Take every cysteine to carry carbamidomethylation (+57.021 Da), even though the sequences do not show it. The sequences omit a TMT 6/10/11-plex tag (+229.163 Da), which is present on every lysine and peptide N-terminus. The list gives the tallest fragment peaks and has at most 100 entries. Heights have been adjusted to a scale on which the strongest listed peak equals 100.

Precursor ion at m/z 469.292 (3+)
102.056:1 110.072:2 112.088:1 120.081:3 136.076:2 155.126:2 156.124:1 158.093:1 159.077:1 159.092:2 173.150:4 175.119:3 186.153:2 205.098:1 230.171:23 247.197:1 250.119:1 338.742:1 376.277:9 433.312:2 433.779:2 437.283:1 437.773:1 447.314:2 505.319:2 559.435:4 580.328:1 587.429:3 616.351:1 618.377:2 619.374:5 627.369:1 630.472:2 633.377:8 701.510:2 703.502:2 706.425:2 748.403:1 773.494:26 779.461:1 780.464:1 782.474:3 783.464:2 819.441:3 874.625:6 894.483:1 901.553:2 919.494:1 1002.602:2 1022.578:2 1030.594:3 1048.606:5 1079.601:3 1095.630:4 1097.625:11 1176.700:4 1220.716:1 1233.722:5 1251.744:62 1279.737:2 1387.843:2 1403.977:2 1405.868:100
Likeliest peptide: KADADAK 98%
Mods: only the fixed ones | Chemical formula: C53[13C]12H111N12[15N]3O18 | Matched intensity: 52% | Bonds covered: 5 of 6 | Observed mass: 1404.854 Da | Peptide ends: one end was not made by the enzyme
Peak labels: tag ion at 230.171, y1 at 376.277, y2 at 447.314, a1 at 559.435, b1 at 587.429, y4-17 at 616.351, a2 at 630.472, y4 at 633.377, y5 at 748.403, b3 at 773.494, y6 at 819.441, a6 at 1002.602, b6 at 1030.594, precursor at 1405.868

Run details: Origin (species): Cupriavidus necator H16. Recorded for this sample: strain: H16; material: cells. Proteins were proteolysed with trypsin. For these measurements the instrument was Q Exactive. Where isotope peaks gave a fragment's charge, it was converted to its singly charged m/z.